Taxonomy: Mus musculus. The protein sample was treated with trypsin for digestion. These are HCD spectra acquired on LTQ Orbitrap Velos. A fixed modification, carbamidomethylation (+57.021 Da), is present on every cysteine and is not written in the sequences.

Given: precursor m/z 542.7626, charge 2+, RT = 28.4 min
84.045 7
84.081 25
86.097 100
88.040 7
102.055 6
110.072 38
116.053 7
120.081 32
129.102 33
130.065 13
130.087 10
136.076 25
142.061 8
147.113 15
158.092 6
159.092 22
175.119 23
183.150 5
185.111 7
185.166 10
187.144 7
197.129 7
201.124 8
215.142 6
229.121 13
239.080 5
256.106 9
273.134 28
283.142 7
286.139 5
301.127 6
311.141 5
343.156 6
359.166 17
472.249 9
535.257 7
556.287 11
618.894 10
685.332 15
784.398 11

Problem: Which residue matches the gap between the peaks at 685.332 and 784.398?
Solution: The gap equals 99.066 and corresponds to valine (V), which has a residue mass of 99.068.

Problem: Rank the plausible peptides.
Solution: NWVEFYAR
Certainty: 98%
Alternatives: none found

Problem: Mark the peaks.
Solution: {"imm(E-18)": 84.05, "imm(E)": 102.06, "imm(F)": 120.08, "imm(Y)": 136.08, "y1-17": 158.09, "imm(W)": 159.09, "y1": 175.12, "a2": 273.13, "b2": 301.13, "y4": 556.29, "y5": 685.33, "y6": 784.40}